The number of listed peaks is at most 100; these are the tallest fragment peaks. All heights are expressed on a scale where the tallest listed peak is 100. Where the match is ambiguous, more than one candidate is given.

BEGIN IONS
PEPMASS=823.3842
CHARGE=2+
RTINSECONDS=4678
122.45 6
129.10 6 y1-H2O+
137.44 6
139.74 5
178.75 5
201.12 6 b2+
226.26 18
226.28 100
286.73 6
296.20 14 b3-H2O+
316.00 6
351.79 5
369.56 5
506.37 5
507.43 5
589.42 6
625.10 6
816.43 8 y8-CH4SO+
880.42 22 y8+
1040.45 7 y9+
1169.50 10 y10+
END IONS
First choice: ISIYEC(+57.02)PSMTM(+15.99)LGK
P(correct): 0.50
Other candidates: ISIYEC(+57.02)PSM(+15.99)TMLGK (0.35)
The site of the modification is ambiguous.
Protein: Eukaryotic translation initiation factor 3 subunit B (CHLRE_03g190100v5, A8IRV6)
Taxon: Chlamydomonas reinhardtii
Measured neutral mass: 1644.754 Da

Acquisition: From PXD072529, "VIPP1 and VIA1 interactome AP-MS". The study covers Synechocystis sp. PCC 6803 and Chlamydomonas reinhardtii. Sample details: extract: co-immunoprecipitation eluate, in-gel trypsin digest. The sample was digested using trypsin. Fragment ions were generated by HCD.